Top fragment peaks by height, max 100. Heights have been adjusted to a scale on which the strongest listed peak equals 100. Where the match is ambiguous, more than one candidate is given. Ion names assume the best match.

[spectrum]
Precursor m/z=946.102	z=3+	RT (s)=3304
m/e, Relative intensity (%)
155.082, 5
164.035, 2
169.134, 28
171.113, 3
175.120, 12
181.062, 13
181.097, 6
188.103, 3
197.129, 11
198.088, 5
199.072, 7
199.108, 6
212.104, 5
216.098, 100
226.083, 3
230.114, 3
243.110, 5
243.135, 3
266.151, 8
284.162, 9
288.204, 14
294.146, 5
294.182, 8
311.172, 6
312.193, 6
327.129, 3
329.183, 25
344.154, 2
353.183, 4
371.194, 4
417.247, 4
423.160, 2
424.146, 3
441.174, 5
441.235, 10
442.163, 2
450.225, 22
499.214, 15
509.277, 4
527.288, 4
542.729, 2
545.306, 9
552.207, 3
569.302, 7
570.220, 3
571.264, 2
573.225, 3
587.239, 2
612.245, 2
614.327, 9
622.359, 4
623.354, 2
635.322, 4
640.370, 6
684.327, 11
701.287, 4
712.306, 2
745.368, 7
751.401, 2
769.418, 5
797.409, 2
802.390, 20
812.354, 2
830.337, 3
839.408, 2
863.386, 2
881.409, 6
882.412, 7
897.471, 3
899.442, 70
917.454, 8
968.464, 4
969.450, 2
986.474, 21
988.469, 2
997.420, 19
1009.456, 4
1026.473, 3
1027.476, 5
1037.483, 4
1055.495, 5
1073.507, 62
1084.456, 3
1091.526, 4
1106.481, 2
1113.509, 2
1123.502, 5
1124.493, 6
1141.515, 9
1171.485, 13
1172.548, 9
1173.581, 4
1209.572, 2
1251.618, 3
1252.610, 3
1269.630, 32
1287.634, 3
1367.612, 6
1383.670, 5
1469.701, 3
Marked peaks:
  216.098 b2
  899.442 y8-98
  1073.507 y10-98
  1269.630 y12-98
  169.134 int PV-28
  329.183 b3
  450.225 y8-98^2
  986.474 y9-98
  802.390 y7-98
  997.420 y8
  499.214 y8^2
  288.204 y2
  1171.485 y10
  175.120 y1
  684.327 int PTLEQD
  197.129 int PV
  441.235 int PTLE
  545.306 y4
  284.162 int PVS
  614.327 y5-98
  266.151 int PVS-18
  294.182 int LPT-18
  199.072 b2-17
  745.368 y6-98
  181.097 int PT-18
  311.172 b3-18
  199.108 int PT
  312.193 int LPT
  1367.612 y12
  640.370 b6
  1383.670 y13-98
  243.110 int QN
  769.418 b7
  155.082 int PG
  212.104 int NP
  198.088 b2-18
  622.359 b6-18
  527.288 b5
  417.247 y3
  353.183 int LEQ-18
  371.194 int LEQ
  635.322 y12-98^2
  509.277 b5-18
  1469.701 b14
  1084.456 y9
  188.103 a2
  230.114 int TQ
  897.471 b8
  243.135 int LE
  171.113 int PT-28
  712.306 y5
  751.401 b7-18
  542.729 y9^2
  1209.572 b12-18
Putative peptide: SQLPTLEQDGGTQNPVSSPGMS[+79.9663]QELR
Estimated confidence: 0.99
Alternative assignments: -
Calculated mass: 2835.2746 Da
Bonds covered: 15 of 25
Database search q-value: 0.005
Source protein: Transcriptional coactivator YAP1 (YAP1, P46937)
Species: Homo sapiens
Residues the ladder does not order: S1-Q2, P4-T5, D9-N14, P15-V16, P19-M21

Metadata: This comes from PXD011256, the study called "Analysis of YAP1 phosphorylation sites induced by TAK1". The sample under study is from Homo sapiens. Recorded for this sample: strain: HEK293T; material: cells; genotype: Flag-YAP with HA-TAK1 overexpression; extract: anti-Flag immunoprecipitate (YAP). The peptides come from proteins digested with trypsin. Spectra from LTQ Orbitrap Elite, fragmentation method HCD.